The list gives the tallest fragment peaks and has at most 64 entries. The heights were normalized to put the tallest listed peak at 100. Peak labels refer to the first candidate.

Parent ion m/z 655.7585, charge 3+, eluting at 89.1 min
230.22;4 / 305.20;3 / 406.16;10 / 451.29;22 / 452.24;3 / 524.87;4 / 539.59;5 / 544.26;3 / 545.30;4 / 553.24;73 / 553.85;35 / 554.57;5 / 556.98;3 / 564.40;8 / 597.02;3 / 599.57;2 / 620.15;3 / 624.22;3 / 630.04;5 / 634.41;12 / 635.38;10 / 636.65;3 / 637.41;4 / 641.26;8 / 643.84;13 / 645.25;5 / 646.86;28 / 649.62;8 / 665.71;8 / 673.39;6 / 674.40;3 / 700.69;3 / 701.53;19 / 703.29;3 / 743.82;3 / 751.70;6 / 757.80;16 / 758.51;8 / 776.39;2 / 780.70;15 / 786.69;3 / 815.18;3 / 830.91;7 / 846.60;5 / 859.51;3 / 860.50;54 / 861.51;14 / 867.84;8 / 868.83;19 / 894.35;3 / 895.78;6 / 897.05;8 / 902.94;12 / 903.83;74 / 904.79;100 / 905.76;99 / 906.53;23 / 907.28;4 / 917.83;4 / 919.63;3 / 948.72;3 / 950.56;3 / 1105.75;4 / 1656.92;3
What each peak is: 451.29 y1+; 564.40 y2+; 860.50 y5+; 646.86 y6++; 703.29 y7++; 780.70 y9++; 406.16 b1+; 673.39 b4+; 1105.75 b5+; 553.24 b5++; 665.71 b7++; 701.53 b8++; 757.80 b9++; 649.62 p-H2O+++; 452.24 y1+ 13C; 674.40 b4+ 13C; 861.51 y5+ 13C
Best hit: (tmtpro)-TGPIK(tmtpro)PQAIK(tmtpro), 99%
Modified residues: a TMTpro tag on the N-terminus, a TMTpro tag on K5 and a TMTpro tag on K10; Elemental formula: C72[13C]21H160N16[15N]6O22; Calculated mass: 1964.2604 Da; Precursor error: -3.4 ppm; Bonds covered: 7 of 9; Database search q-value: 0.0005; Protein's organism: Homo sapiens; Order not shown by the fragments: G2-P3, P6-Q7

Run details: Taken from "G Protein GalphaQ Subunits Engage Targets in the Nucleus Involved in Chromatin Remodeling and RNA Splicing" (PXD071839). The sample is from Homo sapiens. Experimental condition: strain: HEK293A; material: cells; extract: streptavidin pulldown of biotinylated proteins; multiplexed conditions: Galphaq(Q209L)-TurboID, Galphaq(wild type)-TurboID, TurboID-CaaX control. The protease used was trypsin. Instrument: Orbitrap Fusion (fragmentation by CID). Fragments were measured at unit resolution, so match them within 0.5 m/z.